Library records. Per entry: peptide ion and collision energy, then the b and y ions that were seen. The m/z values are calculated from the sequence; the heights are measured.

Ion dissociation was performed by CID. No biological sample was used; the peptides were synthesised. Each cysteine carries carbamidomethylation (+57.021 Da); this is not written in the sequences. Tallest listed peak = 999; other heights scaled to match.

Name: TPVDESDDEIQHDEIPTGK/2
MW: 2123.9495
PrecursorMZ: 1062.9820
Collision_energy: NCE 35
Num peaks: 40
402.235 999 y4
413.203 86 b4
512.757 29 y9++
515.319 214 y5
542.246 100 b5
629.278 128 b6
633.820 43 y11++
644.361 357 y6
683.792 143 b12++
691.333 29 y12++
741.305 571 b13++
744.305 285 b7
748.847 57 y13++
759.388 185 y7
792.363 143 y14++
805.826 171 b14++
856.884 157 y15++
859.332 271 b8
862.368 128 b15++
896.447 457 y8
910.895 71 b16++
961.419 14 b17++
963.932 128 y17++
988.374 414 b9
1012.458 157 y18++
1024.506 385 y9
1101.458 114 b10
1137.590 114 y10
1229.517 29 b11
1266.632 214 y11
1366.576 128 b12
1381.659 185 y12
1481.603 314 b13
1496.686 71 y13
1583.718 157 y14
1610.645 243 b14
1712.761 43 y15
1723.729 985 b15
1827.788 14 y16
1978.851 71 b18

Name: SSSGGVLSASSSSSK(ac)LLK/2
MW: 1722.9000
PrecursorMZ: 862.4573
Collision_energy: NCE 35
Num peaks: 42
260.197 50 y2
262.103 10 b3
319.125 20 b4
373.281 70 y3
376.146 20 b5
475.215 100 b6
489.777 20 y9++
525.295 40 y10++
543.386 110 y4
568.812 40 y11++
588.299 150 b7
625.354 40 y12++
630.419 140 y5
674.888 130 y13++
675.331 110 b8
676.320 50 b15++
703.398 40 y14++
717.451 210 y6
731.909 140 y15++
732.862 90 b16++
746.368 160 b9
775.425 130 y16++
789.404 100 b17++
804.483 579 y7
818.941 20 y17++
833.400 190 b10
891.515 420 y8
920.432 90 b11
978.547 799 y9
1007.464 50 b12
1049.584 589 y10
1094.496 70 b13
1136.616 999 y11
1181.528 50 b14
1249.700 669 y12
1348.768 60 y13
1351.634 80 b15
1405.790 30 y14
1462.811 20 y15
1464.718 100 b16
1549.843 20 y16
1577.802 190 b17

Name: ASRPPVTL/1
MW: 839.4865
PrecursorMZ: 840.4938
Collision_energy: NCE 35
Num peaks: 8
315.178 393 b3
412.230 11 b4
429.271 53 y4
526.324 999 y5
608.352 64 b6
682.425 85 y6
709.399 223 b7
769.457 21 y7

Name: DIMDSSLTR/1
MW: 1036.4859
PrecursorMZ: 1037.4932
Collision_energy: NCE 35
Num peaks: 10
389.251 20 y3
475.186 20 b4
476.283 30 y4
562.218 20 b5
563.315 999 y5
649.250 10 b6
678.342 40 y6
809.382 40 y7
863.382 20 b8
922.466 979 y8

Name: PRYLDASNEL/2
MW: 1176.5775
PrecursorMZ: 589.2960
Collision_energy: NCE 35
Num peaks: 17
254.161 30 b2
261.145 20 y2
375.187 30 y3
402.206 40 b7++
417.224 10 b3
459.227 100 b8++
462.219 30 y4
523.749 999 b9++
530.309 110 b4
533.257 100 y5
645.336 180 b5
648.284 30 y6
716.373 140 b6
803.405 100 b7
917.448 140 b8
924.431 20 y8
1046.490 60 b9

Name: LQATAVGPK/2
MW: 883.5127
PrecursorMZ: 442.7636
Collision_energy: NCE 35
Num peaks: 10
242.150 430 b2
301.187 50 y3
313.187 70 b3
386.222 100 y8++
400.255 20 y4
471.293 30 y5
572.340 140 y6
584.340 10 b6
643.377 999 y7
771.436 30 y8

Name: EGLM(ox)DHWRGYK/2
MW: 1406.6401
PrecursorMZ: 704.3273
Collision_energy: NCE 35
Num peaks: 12
367.198 118 y3
423.722 176 y6++
447.191 235 b4
523.299 118 y4
562.218 235 b5
611.295 59 y9++
631.275 705 b10++
639.806 294 y10++
709.378 59 y5
846.437 999 y6
961.464 59 y7
1261.542 118 b10

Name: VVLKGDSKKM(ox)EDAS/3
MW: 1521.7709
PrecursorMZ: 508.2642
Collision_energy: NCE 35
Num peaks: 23
177.087 10 y2
199.144 130 b2
249.176 10 b5++
312.228 30 b3
412.695 40 y7++
414.253 40 b8++
421.157 20 y4
440.323 40 b4
456.211 999 y8++
478.300 100 b9++
497.345 150 b5
542.235 110 y10++
551.818 20 b10++
568.192 20 y5
606.282 180 y11++
612.372 739 b6
616.339 160 b11++
662.824 679 y12++
673.853 180 b12++
696.287 80 y6
699.404 10 b7
709.371 529 b13++
712.359 170 y13++